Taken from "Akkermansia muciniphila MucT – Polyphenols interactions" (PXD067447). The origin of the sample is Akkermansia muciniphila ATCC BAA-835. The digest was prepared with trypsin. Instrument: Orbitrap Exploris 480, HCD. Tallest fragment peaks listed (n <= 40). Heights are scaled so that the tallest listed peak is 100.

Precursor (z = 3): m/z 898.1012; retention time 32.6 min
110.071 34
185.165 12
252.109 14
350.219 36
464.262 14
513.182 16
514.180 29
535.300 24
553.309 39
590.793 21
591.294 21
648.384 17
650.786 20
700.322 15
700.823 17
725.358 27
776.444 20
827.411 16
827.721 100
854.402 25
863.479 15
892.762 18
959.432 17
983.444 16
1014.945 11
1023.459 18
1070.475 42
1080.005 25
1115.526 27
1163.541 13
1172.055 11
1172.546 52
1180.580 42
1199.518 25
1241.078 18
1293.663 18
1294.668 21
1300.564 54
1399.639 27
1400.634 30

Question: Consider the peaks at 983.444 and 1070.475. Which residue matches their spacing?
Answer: The match is serine (S): gap 87.031, residue mass 87.032.

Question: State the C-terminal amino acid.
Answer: K (lysine).

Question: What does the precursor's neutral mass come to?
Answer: The expression (m/z − 1.00728) × 3 evaluates to 2691.282 Da.

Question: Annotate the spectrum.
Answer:
  1300.564 y11+
  1070.475 y9+
  1180.580 b11+
  553.309 y4+
  350.219 b3+
  110.071 imm. H
  1400.634 y12+ M+1
  725.358 y6+
  1399.639 y12+
  1199.518 y10+
  854.402 y7+
  535.300 b5+
  591.294 b11++ M+1
  1294.668 b12+ M+1
  590.793 b11++
  776.444 b7+
  650.786 y11++
  1293.663 b12+
  648.384 b6+
  700.823 y12++ M+1
  983.444 y8+
  700.322 y12++
  863.479 b8+
  464.262 b4+
  252.109 int. HN
  185.165 a2+

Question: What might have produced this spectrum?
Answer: LVHNALQSMEGIVTESEEGDSRYK (very high)

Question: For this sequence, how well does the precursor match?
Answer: The error is +0.3 ppm relative to the theoretical m/z of 898.1009.

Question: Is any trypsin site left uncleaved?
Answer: 1 missed: after R22.

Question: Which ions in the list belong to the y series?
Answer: y4, y6, y7, y8, y9, y10, y11 and y12.

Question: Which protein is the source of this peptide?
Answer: KH domain-containing protein (CXT95_09190, A0A2N8HZ16), residues 119 to 142.